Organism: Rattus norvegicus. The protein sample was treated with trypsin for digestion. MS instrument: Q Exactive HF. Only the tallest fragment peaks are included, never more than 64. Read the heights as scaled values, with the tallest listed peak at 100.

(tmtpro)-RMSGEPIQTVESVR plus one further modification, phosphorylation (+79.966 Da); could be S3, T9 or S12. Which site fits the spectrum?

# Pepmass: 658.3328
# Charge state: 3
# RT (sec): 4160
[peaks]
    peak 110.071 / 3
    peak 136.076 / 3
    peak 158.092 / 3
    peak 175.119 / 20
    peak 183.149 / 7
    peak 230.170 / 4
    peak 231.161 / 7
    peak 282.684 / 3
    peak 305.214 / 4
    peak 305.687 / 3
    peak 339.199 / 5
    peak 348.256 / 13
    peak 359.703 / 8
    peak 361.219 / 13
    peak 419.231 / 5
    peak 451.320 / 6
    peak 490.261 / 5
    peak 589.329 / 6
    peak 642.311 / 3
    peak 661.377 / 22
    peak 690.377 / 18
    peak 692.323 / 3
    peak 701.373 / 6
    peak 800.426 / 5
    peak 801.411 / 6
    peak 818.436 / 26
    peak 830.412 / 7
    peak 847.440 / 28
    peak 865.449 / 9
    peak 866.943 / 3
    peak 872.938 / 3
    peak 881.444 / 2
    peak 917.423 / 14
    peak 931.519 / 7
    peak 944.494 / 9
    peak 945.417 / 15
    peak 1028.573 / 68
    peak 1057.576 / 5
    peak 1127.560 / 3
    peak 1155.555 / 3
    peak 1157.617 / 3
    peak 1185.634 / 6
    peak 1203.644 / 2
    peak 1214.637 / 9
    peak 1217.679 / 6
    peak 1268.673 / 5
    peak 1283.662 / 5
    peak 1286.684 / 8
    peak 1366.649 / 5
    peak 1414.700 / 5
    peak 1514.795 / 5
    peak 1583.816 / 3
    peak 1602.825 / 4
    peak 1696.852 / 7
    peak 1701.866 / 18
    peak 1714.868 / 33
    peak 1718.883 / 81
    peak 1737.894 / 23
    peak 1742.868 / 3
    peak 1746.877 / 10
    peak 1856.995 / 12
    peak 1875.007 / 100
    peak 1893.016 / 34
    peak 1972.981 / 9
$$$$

The evidence from y(6)+ at 690.377, y(7)+ at 818.436 and y(9)+ at 1028.573 fits S3 and not T9. With the modification on S3 there is a fit to y(6)+ at 690.377, y(7)+ at 818.436 and y(9)+ at 1028.573; with it on S12 there is not. The modification is placed on S3, which gives (tmtpro)-RMS(ph)GEPIQTVESVR.

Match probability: 99%
Peaks accounted for: 1028.57 = y(9)+ | 847.44 = b(5)-H3PO4+ | 818.44 = y(7)+ | 661.38 = b(3)-H3PO4+ | 175.12 = y(1)+ | 690.38 = y(6)+ | 945.42 = b(5)+ | 917.42 = a(5)+ | 361.22 = y(3)+ | 1972.98 = precursor+ | 1214.64 = y(11)+ | 944.49 = b(6)-H3PO4+ | 359.70 = b(4)-H3PO4++ | 1286.68 = b(9)-H3PO4+ | 231.16 = b(1)++ | 931.52 = y(8)+ | 1185.63 = b(8)-H3PO4+ | 801.41 = y(7)-NH3+ | 589.33 = y(5)+ | 1283.66 = y(12)-H3PO4+ | 339.20 = internal-PIQ | 800.43 = y(7)-H2O+ | 1514.80 = b(11)-H3PO4+ | 490.26 = y(4)+ | 1057.58 = b(7)-H3PO4+ | 1366.65 = b(9)-H2O+ | 1414.70 = y(13)-H3PO4+ | 305.21 = tag ion | 1155.56 = b(7)+ | 1157.62 = y(10)+ | 158.09 = y(1)-NH3+ | 1127.56 = a(7)+ | 642.31 = b(8)++